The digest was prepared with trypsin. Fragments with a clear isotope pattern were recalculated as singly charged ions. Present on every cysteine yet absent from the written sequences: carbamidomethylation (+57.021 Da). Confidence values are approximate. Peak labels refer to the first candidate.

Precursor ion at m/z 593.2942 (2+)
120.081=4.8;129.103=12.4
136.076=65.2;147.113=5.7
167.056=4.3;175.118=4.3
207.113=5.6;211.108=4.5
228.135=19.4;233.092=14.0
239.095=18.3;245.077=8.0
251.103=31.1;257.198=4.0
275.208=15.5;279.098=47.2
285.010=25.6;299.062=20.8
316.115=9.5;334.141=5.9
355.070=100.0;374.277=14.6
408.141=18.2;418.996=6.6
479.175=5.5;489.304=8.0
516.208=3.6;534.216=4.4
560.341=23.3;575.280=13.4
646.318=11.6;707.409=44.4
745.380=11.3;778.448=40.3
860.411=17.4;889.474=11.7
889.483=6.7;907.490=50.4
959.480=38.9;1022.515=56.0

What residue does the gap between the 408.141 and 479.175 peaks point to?
Observed difference: 71.034. Matching residue: alanine (A). Residue mass: 71.037.

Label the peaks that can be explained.
147.113 (y1), 275.208 (y2), 374.277 (y3), 489.304 (y4), 560.341 (y5), 707.409 (y6), 778.448 (y7), 907.490 (y8), 1022.515 (y9), 279.098 (b2), 408.141 (b3), 479.175 (b4), 129.103 (y1-H2O), 257.198 (y2-H2O), 889.474 (y8-H2O), 251.103 (a2), 245.077 (internal DE), 316.115 (internal DEA), 334.141 (internal FAD), 120.081 (imm(F)), 136.076 (imm(Y))

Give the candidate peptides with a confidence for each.
YDEAFADVKK (confidence 0.99)

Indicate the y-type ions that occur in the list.
y1, y2, y3, y4, y5, y6, y7, y8 and y9.